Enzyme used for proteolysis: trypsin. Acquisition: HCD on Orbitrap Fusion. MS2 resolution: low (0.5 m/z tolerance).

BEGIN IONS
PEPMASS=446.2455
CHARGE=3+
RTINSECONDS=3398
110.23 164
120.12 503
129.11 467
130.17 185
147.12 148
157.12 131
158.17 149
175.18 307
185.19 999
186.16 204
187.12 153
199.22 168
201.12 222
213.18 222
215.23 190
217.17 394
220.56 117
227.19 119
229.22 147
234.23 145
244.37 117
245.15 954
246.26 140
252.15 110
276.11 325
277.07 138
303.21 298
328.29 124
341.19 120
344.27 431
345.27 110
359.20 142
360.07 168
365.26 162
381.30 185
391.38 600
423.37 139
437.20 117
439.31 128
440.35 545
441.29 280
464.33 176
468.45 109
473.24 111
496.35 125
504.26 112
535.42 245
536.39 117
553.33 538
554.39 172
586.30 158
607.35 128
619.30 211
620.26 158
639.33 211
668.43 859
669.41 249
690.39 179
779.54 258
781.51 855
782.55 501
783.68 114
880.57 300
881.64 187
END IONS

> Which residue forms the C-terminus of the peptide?
Arginine, symbol R.

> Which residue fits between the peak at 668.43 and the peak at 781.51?
Gap of 113.08 observed, consistent with residue mass 113.08 for leucine or isoleucine (L/I).

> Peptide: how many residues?
It has 11 residues.

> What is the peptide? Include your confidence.
LVDEVLDIHQR, 0.99

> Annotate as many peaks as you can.
110.23 Imm-H, 157.12 y1-H2O, 158.17 y1-NH3, 175.18 y1, 185.19 a2, 213.18 b2, 303.21 y2, 328.29 b3, 391.38 y6(2+), 439.31 b4-H2O, 553.33 y4, 554.39 y4+i, 668.43 y5, 781.51 y6, 782.55 y6+i, 880.57 y7, 881.64 y7+i